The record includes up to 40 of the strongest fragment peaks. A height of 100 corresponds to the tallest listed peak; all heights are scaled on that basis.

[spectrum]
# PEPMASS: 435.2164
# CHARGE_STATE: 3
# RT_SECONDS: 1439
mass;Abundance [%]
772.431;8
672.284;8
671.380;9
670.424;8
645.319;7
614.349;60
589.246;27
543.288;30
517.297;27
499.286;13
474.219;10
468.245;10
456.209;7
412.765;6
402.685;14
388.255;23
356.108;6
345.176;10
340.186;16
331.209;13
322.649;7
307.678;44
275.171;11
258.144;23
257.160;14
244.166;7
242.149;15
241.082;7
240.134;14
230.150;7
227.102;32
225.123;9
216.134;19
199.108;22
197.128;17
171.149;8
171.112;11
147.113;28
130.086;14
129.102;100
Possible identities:
- SKEEDTPELQK [firm]
Mods: none | Formula: C54H90N14O23 | Theoretical neutral mass: 1302.6303 Da | Cleavages seen: 9 of 10 | Organism: Marchantia polymorpha | Measured neutral mass: 1302.627 Da | Residues whose order the peaks leave open: S1-K2
Peak assignments:
m/z 129.102: y1-H2O
m/z 614.349: y5
m/z 307.678: y5^2
m/z 227.102: PE internal
m/z 147.113: y1
m/z 517.297: y4
m/z 589.246: b5
m/z 388.255: y3
m/z 258.144: y2-NH3
m/z 199.108: b2-NH3
m/z 216.134: b2
m/z 340.186: PEL internal
m/z 242.149: LQ internal
m/z 257.160: y2-H2O
m/z 130.086: y1-NH3
m/z 499.286: y4-H2O
m/z 275.171: y2
m/z 474.219: b4
m/z 345.176: b3
m/z 468.245: PELQ internal
m/z 672.284: b6-H2O
m/z 456.209: b4-H2O

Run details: In terms of species, the sample is from Marchantia polymorpha. Protein cleavage by trypsin. Acquisition: HCD on Orbitrap Exploris 480.